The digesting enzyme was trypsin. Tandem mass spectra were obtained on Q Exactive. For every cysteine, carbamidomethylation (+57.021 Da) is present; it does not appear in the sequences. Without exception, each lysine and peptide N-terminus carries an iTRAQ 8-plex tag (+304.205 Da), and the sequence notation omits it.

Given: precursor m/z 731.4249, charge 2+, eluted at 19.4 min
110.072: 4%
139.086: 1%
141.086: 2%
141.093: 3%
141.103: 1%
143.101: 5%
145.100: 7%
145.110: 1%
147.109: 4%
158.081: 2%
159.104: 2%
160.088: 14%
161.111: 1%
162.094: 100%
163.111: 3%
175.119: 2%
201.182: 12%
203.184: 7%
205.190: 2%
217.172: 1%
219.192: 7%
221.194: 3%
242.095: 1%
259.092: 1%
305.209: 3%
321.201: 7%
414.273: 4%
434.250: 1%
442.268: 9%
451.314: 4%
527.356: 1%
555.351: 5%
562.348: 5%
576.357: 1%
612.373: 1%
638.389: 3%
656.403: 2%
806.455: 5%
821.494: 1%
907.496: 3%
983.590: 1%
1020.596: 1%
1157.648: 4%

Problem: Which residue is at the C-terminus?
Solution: K, lysine.

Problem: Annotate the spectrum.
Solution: 110.072 (imm H), 305.209 (whole tag), 414.273 (a1), 442.268 (b1), 451.314 (y1), 527.356 (a2), 555.351 (b2), 562.348 (y2-H2O), 638.389 (b3-H2O), 656.403 (b3), 806.455 (y4), 907.496 (y5)

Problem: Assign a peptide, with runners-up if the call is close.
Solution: HLTPEEK
Reliability: 0.95
Lower-ranked matches: none found

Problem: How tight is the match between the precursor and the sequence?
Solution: Theory gives m/z 731.4297; the error is then -6.6 ppm.

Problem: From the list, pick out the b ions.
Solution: b1, b2 and b3.

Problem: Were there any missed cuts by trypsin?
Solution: None present.

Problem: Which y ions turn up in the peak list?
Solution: y1, y4 and y5.